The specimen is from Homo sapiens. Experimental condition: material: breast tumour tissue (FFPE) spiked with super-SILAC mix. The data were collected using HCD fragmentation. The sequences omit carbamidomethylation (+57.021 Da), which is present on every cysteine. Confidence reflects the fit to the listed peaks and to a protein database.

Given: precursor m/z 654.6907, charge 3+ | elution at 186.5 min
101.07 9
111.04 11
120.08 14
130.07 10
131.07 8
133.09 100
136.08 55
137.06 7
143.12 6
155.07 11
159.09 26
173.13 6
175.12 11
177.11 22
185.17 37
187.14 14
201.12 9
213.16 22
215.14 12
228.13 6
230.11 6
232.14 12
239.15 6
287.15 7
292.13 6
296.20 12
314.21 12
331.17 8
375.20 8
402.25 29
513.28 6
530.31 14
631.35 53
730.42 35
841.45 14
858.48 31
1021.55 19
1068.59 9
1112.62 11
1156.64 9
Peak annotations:
m/z 175.12: y1
m/z 232.14: y2
m/z 402.25: y4
m/z 530.31: y5
m/z 631.35: y6
m/z 730.42: y7
m/z 858.48: y8
m/z 1021.55: y9
m/z 213.16: b2
m/z 314.21: b3
m/z 513.28: y5-NH3
m/z 841.45: y8-NH3
m/z 296.20: b3-H2O
m/z 185.17: a2
m/z 173.13: internal-VT-CO
m/z 187.14: internal-LT-CO
m/z 201.12: internal-VT
m/z 215.14: internal-LT
m/z 228.13: internal-QV
m/z 230.11: internal-TQ
m/z 292.13: internal-YQ
m/z 101.07: Q immonium
m/z 136.08: Y immonium
m/z 159.09: W immonium
Best hit: VLTLVDNWYQVTQGIGR [0.99]
PTMs: none
Precursor mass error: +6.7 ppm
Matched intensity: 65%
Cleavages seen: 10 of 16
Source protein: Apolipoprotein L2 (APOL2, Q9BQE5)
Organism: Homo sapiens
Residues the ladder does not order: V1-L2, L4-W8, G14-I15